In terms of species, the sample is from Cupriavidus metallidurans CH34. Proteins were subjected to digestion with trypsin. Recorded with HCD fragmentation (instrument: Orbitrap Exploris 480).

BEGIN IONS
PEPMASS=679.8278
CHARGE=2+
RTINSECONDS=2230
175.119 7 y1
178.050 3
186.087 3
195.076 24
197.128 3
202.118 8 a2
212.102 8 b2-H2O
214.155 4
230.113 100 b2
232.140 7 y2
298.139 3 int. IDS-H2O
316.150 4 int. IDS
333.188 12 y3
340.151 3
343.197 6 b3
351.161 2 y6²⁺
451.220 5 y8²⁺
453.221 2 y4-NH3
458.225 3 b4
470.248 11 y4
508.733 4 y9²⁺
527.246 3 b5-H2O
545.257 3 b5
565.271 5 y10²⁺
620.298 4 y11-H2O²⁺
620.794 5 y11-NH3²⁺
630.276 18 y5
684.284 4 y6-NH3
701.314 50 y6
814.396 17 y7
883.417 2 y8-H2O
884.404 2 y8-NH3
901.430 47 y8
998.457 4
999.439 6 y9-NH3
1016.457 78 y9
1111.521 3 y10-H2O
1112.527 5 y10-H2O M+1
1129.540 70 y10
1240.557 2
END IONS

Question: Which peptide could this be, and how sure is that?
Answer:
1. TQIDSIAC[+57.0215]HTGR	0.99

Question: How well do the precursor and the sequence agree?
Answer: A theoretical m/z of 679.8277 puts the error at +0.1 ppm.